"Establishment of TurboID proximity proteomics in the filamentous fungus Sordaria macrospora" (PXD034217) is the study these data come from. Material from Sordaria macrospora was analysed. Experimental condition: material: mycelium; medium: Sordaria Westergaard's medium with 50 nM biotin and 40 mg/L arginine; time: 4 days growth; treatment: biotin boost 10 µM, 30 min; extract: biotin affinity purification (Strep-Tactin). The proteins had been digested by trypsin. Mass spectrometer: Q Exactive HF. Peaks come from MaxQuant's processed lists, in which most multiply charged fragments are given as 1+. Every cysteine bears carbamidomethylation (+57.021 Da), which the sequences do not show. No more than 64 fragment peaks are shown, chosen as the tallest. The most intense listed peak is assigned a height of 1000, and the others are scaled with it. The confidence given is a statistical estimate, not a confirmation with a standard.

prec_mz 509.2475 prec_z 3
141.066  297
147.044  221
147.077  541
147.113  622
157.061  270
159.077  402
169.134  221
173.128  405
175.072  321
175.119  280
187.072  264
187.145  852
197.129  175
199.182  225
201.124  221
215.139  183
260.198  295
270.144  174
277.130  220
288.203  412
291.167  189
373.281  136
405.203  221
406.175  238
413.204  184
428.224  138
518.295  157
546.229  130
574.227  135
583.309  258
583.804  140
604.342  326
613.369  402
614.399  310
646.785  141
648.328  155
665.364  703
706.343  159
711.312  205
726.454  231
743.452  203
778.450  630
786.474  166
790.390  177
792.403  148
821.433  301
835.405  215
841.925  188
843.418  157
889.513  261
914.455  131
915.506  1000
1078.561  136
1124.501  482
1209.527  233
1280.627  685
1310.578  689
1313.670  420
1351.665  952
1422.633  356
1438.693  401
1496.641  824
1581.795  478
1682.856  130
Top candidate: SSADSYHLFINGSK - secure
Elemental formula: C67H100N18O23
Monoisotopic mass: 1524.7209 Da
Error: -0.1 ppm
Explained intensity: 33%
Source protein: Biotin carboxylase (SMACR_09567, A0A8S8ZG96)
Taxon: Sordaria macrospora
Order not fixed by the main ion series: I10-N11, G12-S13
Peak identities: 147.077 is a(2), 147.113 is y(1), 157.061 is b(2)-18, 175.072 is b(2), 291.167 is y(3), 518.295 is y(5), 583.309 is y(10)^2+, 665.364 is y(6), 778.450 is y(7), 915.506 is y(8), 1078.561 is y(9), 1280.627 is y(11), 1351.665 is y(12), 1438.693 is y(13)